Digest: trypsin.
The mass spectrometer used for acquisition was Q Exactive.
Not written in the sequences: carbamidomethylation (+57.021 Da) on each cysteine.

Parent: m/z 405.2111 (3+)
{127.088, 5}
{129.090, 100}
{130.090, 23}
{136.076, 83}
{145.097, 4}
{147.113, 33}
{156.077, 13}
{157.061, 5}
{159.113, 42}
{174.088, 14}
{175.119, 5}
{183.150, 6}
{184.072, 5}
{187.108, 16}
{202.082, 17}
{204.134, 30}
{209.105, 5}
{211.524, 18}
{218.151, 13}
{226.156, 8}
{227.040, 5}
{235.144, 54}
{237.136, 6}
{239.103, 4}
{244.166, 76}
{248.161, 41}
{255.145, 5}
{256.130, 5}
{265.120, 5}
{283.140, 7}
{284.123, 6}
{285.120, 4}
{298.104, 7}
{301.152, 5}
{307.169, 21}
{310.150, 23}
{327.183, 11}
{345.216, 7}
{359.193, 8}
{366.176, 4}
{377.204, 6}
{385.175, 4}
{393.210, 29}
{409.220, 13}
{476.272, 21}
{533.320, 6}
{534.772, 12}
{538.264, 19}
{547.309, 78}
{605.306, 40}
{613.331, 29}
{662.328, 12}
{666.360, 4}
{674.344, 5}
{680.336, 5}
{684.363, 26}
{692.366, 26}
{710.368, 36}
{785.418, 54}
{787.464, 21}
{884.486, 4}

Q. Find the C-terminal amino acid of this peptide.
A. Lysine (K)

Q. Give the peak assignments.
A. {"147.113": "y1", "248.161": "y2", "377.204": "y3", "476.272": "y4", "613.331": "y5", "307.169": "y5(2+)", "684.363": "y6", "785.418": "y7", "393.210": "y7(2+)", "884.486": "y8", "359.193": "y3-H2O", "666.360": "y6-H2O", "534.772": "y10-NH3(2+)", "283.140": "int. NSV-H2O", "301.152": "int. NSV", "310.150": "int. TAH", "366.176": "int. HVE", "409.220": "int. VTAH"}

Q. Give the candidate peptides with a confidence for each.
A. GANSVTAHVETK (prob. 0.99)